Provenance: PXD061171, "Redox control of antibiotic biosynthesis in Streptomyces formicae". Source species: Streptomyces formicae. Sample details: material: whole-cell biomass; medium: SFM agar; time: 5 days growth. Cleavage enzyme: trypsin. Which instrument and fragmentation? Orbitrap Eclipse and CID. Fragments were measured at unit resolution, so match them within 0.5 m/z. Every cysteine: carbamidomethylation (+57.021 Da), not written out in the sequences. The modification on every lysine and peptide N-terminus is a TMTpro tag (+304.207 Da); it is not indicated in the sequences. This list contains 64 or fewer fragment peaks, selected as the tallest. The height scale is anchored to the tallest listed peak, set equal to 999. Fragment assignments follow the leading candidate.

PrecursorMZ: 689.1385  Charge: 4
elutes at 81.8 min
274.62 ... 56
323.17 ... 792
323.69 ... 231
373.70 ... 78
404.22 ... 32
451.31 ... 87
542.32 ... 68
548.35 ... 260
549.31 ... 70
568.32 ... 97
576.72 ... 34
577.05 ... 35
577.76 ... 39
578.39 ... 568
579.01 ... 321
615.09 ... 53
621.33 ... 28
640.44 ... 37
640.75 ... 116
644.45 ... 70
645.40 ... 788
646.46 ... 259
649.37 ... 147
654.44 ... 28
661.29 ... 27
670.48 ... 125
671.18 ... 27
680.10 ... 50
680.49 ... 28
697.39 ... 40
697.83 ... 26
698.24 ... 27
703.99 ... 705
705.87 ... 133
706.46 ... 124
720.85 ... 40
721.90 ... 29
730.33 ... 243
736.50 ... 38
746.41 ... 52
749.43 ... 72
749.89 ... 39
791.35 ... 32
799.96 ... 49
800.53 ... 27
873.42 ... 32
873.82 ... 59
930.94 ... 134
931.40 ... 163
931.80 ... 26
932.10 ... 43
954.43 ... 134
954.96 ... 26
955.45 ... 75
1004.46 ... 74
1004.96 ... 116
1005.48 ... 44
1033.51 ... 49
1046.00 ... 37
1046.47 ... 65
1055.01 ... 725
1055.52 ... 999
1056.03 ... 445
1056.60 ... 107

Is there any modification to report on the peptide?
No modifications to list.

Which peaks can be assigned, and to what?
323.17 (y3++), 404.22 (b1+), 451.31 (y1+), 548.35 (y2+), 549.31 (y2+ M+1), 578.39 (b5++ or y7++), 645.40 (y3+), 646.46 (y3+ M+1), 670.48 (b7++), 705.87 (b8++), 746.41 (y4+), 749.43 (b9++), 931.40 (b12++), 1004.96 (b13++), 1055.52 (b14++)

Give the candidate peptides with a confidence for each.
VDFGKPSASTFDFTPPK, 99%